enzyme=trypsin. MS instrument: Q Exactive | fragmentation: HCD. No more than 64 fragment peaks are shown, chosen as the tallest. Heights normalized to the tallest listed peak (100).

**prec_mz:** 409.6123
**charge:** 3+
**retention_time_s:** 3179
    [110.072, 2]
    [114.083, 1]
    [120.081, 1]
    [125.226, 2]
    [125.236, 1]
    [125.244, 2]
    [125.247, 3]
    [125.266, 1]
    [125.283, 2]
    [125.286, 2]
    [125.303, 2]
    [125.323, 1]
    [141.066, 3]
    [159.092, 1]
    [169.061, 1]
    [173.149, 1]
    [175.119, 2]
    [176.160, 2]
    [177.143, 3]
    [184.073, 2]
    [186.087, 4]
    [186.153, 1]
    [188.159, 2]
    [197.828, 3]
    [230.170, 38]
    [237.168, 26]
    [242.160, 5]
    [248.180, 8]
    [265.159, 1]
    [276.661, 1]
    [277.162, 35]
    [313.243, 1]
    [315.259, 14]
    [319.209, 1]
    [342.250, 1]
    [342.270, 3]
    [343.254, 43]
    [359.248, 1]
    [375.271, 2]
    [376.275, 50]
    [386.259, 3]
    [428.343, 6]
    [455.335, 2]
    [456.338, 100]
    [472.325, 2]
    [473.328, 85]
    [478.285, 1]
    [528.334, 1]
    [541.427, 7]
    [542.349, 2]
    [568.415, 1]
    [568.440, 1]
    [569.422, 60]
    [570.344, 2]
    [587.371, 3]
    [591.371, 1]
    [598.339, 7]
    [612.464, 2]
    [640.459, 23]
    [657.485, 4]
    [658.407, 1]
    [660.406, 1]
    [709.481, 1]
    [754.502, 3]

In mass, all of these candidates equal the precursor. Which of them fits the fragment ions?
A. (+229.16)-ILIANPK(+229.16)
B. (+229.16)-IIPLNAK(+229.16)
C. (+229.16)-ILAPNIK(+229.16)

Candidate A.

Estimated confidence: almost certain, 99%
Annotation:
y1 376.275
y2 473.328
y2^2 237.168
y3 587.371
y4 658.407
b1 343.254
b2 456.338
b3 569.422
b4 640.459
b5 754.502
y1-NH3 359.248
y3-NH3 570.344
a1 315.259
a2 428.343
a3 541.427
a4 612.464
internal AN 186.087
cleaved tag 230.170